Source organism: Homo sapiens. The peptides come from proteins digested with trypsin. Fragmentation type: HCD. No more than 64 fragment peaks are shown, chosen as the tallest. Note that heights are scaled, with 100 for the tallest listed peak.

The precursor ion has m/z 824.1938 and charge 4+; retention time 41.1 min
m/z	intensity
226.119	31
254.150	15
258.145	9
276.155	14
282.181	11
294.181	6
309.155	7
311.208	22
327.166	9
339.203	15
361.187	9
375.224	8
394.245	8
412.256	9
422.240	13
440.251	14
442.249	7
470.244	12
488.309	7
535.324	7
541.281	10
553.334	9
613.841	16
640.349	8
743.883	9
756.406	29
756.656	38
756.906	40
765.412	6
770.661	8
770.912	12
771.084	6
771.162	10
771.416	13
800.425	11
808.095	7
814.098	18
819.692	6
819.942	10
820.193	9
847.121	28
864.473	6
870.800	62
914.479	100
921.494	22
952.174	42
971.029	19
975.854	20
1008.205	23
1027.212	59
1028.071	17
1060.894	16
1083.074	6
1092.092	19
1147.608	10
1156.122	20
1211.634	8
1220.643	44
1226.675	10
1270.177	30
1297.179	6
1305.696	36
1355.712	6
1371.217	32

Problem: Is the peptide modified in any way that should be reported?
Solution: No modification to report.

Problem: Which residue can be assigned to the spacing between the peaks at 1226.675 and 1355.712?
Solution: The interval measures 129.037 and matches glutamate (E), residue mass 129.043.

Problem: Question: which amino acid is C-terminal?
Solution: Lysine (K).

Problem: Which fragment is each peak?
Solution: y2 (276.16) | y3 (375.22) | y4 (488.31) | y10 (1226.68) | y10^2+ (613.84) | y11 (1355.71) | y12^2+ (743.88) | y13^2+ (800.43) | y14^2+ (864.47) | y15^2+ (921.49) | y16^2+ (971.03) | y18^2+ (1092.09) | y19^2+ (1156.12) | y19^3+ (771.08) | y20^2+ (1220.64) | y20^3+ (814.10) | y21^2+ (1270.18) | y21^3+ (847.12) | y22^2+ (1305.70) | y22^3+ (870.80) | y23^2+ (1371.22) | y23^3+ (914.48) | y24^3+ (952.17) | y25^3+ (975.85) | y26^3+ (1008.21) | y26^4+ (756.41) | y27^3+ (1027.21) | y27^4+ (770.66) | y28^3+ (1060.89) | b5 (440.25) | b6 (553.33) | b20^2+ (1083.07) | y2-H2O (258.15) | y20-H2O^2+ (1211.63) | y22-NH3^2+ (1297.18) | b3-H2O (254.15) | b5-H2O (422.24) | b6-H2O (535.32) | a5 (412.26) | p-H2O^4+ (819.69) | p-NH3^4+ (819.94) | internal GPA (226.12) | internal PAL (282.18) | internal TGPA (327.17) | internal GPAL (339.20) | y26^4+ M+1 (756.66) | y26^4+ M+2 (756.91) | y27^4+ M+1 (770.91) | y27^4+ M+2 (771.16) | y27^4+ M+3 (771.42) | p-NH3^4+ M+1 (820.19)

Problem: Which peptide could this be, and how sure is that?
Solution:
#1 LTGPALMAVEQELVNKLMEPERLNEIVEK (confident)